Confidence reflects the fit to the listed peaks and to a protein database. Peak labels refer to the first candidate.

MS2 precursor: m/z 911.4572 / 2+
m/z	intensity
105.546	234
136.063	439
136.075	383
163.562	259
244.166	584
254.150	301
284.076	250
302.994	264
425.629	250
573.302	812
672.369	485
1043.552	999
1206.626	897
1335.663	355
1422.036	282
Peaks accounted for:
136.075  imm. Y
244.166  y(2)+
254.150  b(3)-H2O+
573.302  y(6)+
672.369  y(7)+
1043.552  y(11)+
1206.626  y(12)+
1335.663  y(13)+
ID: ASISQEYGTNVVGGTNPK
P(correct): 90%
Runners-up: -
Modifications: none | Chemical formula: C77H124N22O29 | Calculated monoisotopic mass: 1820.8905 Da | Intensity explained: 71% | Bond coverage: 6 of 17 | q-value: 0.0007 | Protein match: Succinate--CoA ligase [ADP-forming] subunit alpha, mitochondrial (LSC1, P53598) | Protein positions: 53-70 | Precursor neutral mass: 1820.900 Da | Residues whose order the peaks leave open: A1-Q5, G8-V11, G13-N16, P17-K18

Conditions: The analysed material came from Saccharomyces cerevisiae. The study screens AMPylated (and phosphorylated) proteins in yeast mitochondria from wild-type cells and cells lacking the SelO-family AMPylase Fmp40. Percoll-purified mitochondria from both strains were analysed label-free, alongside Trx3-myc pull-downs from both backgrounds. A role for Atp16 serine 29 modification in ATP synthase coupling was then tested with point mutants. The sample: material: mitochondria; genotype: fmp40 deletion; method: Orbitrap Exploris 480, DDA positive mode. enzyme=trypsin. Fragmentation = HCD.